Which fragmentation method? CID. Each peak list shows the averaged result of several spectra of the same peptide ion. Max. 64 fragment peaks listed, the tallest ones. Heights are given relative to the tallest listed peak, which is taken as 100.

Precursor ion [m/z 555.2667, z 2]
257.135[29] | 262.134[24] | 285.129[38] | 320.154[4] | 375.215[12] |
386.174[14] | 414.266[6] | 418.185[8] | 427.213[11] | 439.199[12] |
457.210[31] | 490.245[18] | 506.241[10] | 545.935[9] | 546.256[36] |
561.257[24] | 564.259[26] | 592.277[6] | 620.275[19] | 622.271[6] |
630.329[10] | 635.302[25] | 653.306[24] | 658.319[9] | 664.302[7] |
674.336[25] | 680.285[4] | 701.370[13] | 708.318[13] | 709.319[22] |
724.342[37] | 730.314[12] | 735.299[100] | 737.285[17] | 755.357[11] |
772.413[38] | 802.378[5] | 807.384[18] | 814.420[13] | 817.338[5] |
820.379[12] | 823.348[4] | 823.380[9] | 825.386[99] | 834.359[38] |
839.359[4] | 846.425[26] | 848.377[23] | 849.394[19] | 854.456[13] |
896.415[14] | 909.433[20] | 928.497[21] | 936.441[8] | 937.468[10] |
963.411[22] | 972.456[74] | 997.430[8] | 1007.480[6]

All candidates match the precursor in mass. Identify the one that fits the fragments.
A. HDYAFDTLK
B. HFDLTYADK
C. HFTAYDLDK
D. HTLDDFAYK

Chosen: C (HFTAYDLDK). In terms of matched b and y ions, the counts are 2 for A, 7 for B, 14 for C and 2 for D.

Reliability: 0.99
Peak identities:
735.30 b6
825.39 y7
972.46 y8
285.13 b2
724.34 y6
546.26 parent-H2O 2+
457.21 b4
257.14 a2
635.30 y5-H2O
262.13 y2
653.31 y5
848.38 b7
963.41 b8
620.28 b5
849.39 b7 M+1
807.38 y7-H2O
490.25 y4
386.17 b3
375.22 y3
439.20 b4-H2O
820.38 a7
592.28 a5
320.15 internal-FTA